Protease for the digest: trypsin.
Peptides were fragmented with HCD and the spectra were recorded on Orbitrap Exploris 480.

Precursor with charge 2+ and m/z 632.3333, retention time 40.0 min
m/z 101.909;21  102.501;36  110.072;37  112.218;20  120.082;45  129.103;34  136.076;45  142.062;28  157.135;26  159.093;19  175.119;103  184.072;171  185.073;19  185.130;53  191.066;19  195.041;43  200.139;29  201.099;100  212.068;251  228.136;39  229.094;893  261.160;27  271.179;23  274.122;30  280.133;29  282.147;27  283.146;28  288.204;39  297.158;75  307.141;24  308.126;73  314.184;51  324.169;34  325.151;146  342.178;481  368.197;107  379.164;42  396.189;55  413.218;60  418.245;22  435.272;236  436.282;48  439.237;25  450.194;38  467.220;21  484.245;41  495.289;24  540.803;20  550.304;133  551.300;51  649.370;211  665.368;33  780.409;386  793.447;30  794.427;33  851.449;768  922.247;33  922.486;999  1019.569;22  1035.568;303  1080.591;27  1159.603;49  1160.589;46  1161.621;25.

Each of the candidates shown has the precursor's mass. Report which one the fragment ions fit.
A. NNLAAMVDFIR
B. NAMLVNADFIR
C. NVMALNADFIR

Answer: A
The number of matched b and y ions is 12 for A, 5 for B and 5 for C.

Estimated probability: 99%
Identified fragments: 120.08 is imm. F, 157.14 is internal-LA-28, 175.12 is y1, 185.13 is internal-LA, 200.14 is internal-NL-28, 201.10 is a2, 212.07 is b2-17, 228.14 is internal-NL, 229.09 is b2, 261.16 is internal-FI, 271.18 is y2-17, 274.12 is internal-AAM, 288.20 is y2, 314.18 is a3, 324.17 is b3-18, 325.15 is b3-17, 342.18 is b3, 396.19 is b4-17, 413.22 is b4, 418.25 is y3-17, 435.27 is y3, 550.30 is y4, 649.37 is y5, 780.41 is y6, 851.45 is y7, 922.49 is y8, 1035.57 is y9